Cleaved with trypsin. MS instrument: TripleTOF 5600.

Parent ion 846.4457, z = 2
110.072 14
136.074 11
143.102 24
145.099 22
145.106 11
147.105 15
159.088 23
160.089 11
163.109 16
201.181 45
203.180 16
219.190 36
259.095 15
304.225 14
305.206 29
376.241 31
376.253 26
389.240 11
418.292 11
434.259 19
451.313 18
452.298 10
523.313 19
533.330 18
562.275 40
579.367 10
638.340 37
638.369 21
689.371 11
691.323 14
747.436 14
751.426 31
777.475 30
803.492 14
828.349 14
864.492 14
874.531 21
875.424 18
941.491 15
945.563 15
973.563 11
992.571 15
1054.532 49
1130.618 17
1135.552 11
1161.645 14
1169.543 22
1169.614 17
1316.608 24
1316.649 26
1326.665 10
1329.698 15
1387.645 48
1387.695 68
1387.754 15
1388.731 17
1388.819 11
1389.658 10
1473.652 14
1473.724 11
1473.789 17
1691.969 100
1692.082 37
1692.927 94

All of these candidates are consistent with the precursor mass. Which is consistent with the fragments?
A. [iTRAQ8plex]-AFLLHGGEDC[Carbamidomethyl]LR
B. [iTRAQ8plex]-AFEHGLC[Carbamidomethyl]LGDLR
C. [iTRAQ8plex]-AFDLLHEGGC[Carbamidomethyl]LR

Candidate C, [iTRAQ8plex]-AFDLLHEGGC[Carbamidomethyl]LR.

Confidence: confident, 99%
Peak assignments: y5 = 562.28; y6 = 691.32; y9 = 1054.53; y11 = 1316.65; b1 = 376.25; b2 = 523.31; b3 = 638.34; b4 = 751.43; b7 = 1130.62; b8-H2O = 1169.61; imm H = 110.07